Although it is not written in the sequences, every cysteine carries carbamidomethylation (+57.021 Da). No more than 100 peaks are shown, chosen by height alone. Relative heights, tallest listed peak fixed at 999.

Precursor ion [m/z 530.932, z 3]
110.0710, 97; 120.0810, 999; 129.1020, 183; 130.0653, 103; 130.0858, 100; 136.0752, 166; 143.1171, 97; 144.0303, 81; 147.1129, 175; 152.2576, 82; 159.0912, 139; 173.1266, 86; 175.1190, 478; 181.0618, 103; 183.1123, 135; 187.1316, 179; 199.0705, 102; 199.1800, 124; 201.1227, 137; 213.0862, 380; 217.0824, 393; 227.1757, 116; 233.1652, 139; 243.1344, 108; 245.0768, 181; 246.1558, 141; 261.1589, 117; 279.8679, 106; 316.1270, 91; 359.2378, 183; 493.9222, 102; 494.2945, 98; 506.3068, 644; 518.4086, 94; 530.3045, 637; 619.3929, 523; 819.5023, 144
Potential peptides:
* DEPDWESLIFLAR, probability 99%
Modified residues: none
Molecular formula: C73H107N17O23
Calculated mass: 1589.7726 Da
Matched intensity: 66%
Cleavages seen: 7 of 12
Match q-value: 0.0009
Protein: GMP synthase [glutamine-hydrolyzing] (GMPS, P49915)
Protein positions: 536-548
Observed mass: 1589.774 Da
Residues whose order the peaks leave open: D1-E2, P3-E6, S7-L8
Annotated peaks: 120.0810: imm F | 159.0912: imm W | 173.1266: internal-SL-CO | 175.1190: y1 | 183.1123: internal-SL-H2O | 199.1800: internal-LI-CO | 201.1227: internal-SL | 213.0862: internal-PD | 217.0824: a2 | 227.1757: internal-LI | 233.1652: internal-IF-CO | 245.0768: b2 | 246.1558: y2 | 261.1589: internal-IF | 316.1270: internal-WE | 359.2378: y3 | 506.3068: y4 | 619.3929: y5 | 819.5023: y7

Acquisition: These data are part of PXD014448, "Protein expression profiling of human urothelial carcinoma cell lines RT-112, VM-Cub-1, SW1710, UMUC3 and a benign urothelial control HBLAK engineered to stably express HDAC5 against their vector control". Organism of origin: Homo sapiens. Conditions of this sample: strain: RT-112; material: cultured cells; genotype: HDAC5 overexpression (lentiviral); health: urothelial carcinoma; medium: DMEM GlutaMAX with 10% fetal calf serum. Enzyme: trypsin. The instrument was Q Exactive, and the fragmentation method was HCD.